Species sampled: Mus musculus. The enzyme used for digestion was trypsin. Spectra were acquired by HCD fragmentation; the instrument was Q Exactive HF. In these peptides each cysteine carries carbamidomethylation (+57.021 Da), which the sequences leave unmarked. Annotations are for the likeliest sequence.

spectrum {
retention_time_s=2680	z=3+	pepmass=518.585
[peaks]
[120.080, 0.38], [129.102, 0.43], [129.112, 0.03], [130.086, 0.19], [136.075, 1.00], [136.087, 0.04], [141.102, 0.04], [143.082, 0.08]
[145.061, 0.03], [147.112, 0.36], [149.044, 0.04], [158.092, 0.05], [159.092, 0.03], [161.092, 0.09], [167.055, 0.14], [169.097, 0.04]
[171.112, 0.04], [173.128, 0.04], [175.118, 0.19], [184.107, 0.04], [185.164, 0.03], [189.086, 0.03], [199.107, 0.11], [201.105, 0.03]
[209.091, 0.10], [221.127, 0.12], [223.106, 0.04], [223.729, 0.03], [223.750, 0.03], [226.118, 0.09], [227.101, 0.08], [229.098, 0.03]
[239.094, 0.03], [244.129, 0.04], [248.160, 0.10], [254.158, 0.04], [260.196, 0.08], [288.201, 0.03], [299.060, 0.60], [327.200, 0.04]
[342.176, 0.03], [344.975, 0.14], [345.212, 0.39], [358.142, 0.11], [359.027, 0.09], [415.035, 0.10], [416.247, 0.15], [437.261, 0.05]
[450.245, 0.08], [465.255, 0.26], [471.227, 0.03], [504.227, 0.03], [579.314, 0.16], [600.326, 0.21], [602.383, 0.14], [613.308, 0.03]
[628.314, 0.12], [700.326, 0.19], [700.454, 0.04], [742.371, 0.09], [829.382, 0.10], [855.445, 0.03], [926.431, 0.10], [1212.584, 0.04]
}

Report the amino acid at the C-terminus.
Arginine, R.

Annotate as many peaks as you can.
120.080 is immonium F, 129.112 is a1, 136.075 is immonium Y, 158.092 is y1-NH3, 175.118 is y1, 254.158 is b2, 437.261 is a4, 450.245 is y3, 465.255 is b4, 471.227 is b8 2+, 600.326 is a5, 613.308 is y4, 628.314 is b5, 829.382 is y6, 926.431 is y7

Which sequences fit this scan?
RPPNYPESYFQR
Estimated confidence: 99%
Further peaks fit a co-eluting peptide: VNKPMELYYAPTK/3 at m/z 518.60, with 147.112 is y1, 248.160 is y2, 345.212 is y3, 416.247 is y4, 579.314 is y5, 742.371 is y6